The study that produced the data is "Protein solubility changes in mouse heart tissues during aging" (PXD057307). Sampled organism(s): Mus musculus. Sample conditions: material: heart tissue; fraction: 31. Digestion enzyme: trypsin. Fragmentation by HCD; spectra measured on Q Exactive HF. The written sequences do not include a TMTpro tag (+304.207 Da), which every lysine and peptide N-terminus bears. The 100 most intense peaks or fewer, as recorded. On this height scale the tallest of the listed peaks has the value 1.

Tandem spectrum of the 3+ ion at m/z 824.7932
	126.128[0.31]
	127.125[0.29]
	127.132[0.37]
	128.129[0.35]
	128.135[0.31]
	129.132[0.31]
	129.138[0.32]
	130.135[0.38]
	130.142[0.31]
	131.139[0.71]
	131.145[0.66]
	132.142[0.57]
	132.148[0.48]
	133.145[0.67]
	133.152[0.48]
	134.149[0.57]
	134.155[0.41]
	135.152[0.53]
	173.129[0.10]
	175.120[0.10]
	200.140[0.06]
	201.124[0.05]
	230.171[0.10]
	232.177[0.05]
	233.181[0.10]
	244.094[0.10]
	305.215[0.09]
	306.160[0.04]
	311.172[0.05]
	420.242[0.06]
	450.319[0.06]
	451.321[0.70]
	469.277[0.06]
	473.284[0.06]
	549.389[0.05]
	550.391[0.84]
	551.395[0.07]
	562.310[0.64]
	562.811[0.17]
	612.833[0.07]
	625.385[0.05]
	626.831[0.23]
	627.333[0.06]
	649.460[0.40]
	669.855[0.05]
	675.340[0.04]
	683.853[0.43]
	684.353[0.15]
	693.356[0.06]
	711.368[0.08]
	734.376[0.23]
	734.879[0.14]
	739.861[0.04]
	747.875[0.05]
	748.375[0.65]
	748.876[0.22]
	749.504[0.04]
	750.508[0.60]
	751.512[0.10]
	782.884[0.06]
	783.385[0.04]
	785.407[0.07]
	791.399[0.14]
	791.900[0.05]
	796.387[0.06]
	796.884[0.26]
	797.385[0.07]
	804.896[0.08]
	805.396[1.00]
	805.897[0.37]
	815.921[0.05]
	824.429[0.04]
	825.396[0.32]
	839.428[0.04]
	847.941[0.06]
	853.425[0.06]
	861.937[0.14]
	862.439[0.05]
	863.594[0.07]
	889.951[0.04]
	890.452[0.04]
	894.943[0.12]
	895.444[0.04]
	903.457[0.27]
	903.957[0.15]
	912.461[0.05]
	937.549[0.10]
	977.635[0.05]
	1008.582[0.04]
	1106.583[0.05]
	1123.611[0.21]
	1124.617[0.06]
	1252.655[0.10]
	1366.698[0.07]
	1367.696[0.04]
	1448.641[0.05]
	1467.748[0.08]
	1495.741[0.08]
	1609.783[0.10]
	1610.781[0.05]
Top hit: RVTFEADENENITVVK
Estimated probability: 0.99
Also possible: none
Monoisotopic mass: 2471.3517 Da
Intensity explained: 86%
Backbone bonds with an ion: 11 of 15
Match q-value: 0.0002
Protein's organism: Mus musculus
Precursor neutral mass: 2471.358 Da
Peak annotations: 126.128 = reporter ion | 127.125 = reporter ion | 127.132 = reporter ion | 128.129 = reporter ion | 128.135 = reporter ion | 129.132 = reporter ion | 129.138 = reporter ion | 130.135 = reporter ion | 130.142 = reporter ion | 131.139 = reporter ion | 131.145 = reporter ion | 132.142 = reporter ion | 132.148 = reporter ion | 133.145 = reporter ion | 133.152 = reporter ion | 134.149 = reporter ion | 134.155 = reporter ion | 135.152 = reporter ion | 173.129 = int. VT-28 | 201.124 = int. VT | 244.094 = int. EN | 305.215 = cleaved tag | 451.321 = y1 | 469.277 = b5^2+ | 550.391 = y2 | 551.395 = y2 isotope | 562.310 = b7^2+ | 562.811 = b7^2+ isotope | 626.831 = b8^2+ | 627.333 = b8^2+ isotope | 649.460 = y3 | 675.340 = b9-17^2+ | 683.853 = b9^2+ | 684.353 = b9^2+ isotope | 739.861 = b10-17^2+ | 748.375 = b10^2+ | 748.876 = b10^2+ isotope | 750.508 = y4 | 751.512 = y4 isotope | 796.387 = b11-18^2+ | 796.884 = b11-17^2+ | 797.385 = b11-17^2+ isotope | 805.396 = b11^2+ | 805.897 = b11^2+ isotope | 853.425 = b12-17^2+ | 861.937 = b12^2+ | 862.439 = b12^2+ isotope | 863.594 = y5 | 903.457 = b13-18^2+ | 903.957 = b13-18^2+ isotope | 912.461 = b13^2+ | 937.549 = b5 | 977.635 = y6 | 1008.582 = b6 | 1106.583 = b7-17 | 1123.611 = b7 | 1124.617 = b7 isotope | 1252.655 = b8 | 1366.698 = b9 | 1367.696 = b9 isotope | 1467.748 = a10 | 1495.741 = b10 | 1609.783 = b11 | 1610.781 = b11 isotope